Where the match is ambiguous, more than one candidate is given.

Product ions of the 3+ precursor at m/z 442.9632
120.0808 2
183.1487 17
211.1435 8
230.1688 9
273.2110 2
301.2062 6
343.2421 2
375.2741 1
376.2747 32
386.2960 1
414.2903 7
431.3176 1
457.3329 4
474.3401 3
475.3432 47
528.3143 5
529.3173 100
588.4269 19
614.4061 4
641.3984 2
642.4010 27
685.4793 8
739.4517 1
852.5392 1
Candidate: (tmt)-ALDIPLVK(tmt) [firm]
Chemical formula: C57[13C]8H113N11[15N]2O15 | Mass error: -0.8 ppm | Matched intensity: 96% | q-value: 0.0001 | Residues whose order the peaks leave open: none
Fragment matches:
| m/z | ion |
|---|---|
| 183.1487 | internal IP-28 |
| 211.1435 | internal IP |
| 230.1688 | intact tag |
| 273.2110 | a1 |
| 301.2062 | b1 |
| 343.2421 | y4^2+ |
| 376.2747 | y1 |
| 386.2960 | a2 |
| 414.2903 | b2 |
| 457.3329 | y2-18 |
| 475.3432 | y2 |
| 529.3173 | b3 |
| 588.4269 | y3 |
| 614.4061 | a4 |
| 642.4010 | b4 |
| 685.4793 | y4 |
| 739.4517 | b5 |
| 852.5392 | b6 |

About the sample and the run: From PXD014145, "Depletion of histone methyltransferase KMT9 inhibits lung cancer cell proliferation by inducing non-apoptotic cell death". The sample is from Homo sapiens. The sample: strain: A549; material: cells; time: 3 days after transfection; medium: DMEM with 10% fetal calf serum; mixed conditions: siControl and siKMT9alpha knock-down, 4 replicates each. Proteins were subjected to digestion with trypsin. The instrument in this experiment was Q Exactive; ions were fragmented by HCD.